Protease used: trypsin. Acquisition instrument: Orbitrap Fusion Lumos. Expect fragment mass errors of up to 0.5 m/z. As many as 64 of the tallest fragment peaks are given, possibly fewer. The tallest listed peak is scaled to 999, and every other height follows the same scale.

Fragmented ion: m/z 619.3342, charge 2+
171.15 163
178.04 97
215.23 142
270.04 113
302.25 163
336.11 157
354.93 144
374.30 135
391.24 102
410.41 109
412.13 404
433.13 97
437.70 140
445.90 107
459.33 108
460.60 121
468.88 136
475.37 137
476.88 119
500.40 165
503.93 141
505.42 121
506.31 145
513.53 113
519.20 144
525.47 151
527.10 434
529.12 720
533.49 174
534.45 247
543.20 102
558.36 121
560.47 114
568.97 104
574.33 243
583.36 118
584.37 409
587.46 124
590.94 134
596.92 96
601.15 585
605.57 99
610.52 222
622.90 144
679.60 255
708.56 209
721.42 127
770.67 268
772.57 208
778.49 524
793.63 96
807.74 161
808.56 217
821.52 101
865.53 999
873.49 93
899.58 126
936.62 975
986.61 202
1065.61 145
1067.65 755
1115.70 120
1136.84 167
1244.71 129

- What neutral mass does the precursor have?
  First m/z − 1.00728, then × 2: 1236.654 Da.

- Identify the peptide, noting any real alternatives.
  AVMASGFVTLGGK, very high

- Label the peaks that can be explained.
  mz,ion
171.15,b2+
302.25,b3+
374.30,y4+
468.88,y10++
475.37,y5+
534.45,y11++
574.33,y6+
610.52,precursor-H2O++
721.42,y7+
778.49,y8+
865.53,y9+
936.62,y10+
1067.65,y11+

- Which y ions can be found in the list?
  y4, y5, y6, y7, y8, y9, y10 and y11.

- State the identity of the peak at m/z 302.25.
  The peak at m/z 302.25 is the ion b3+, which here means the first 3 residues (AVM), charge 1+.

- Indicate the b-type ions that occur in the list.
  b2 and b3.

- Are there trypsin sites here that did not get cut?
  Zero.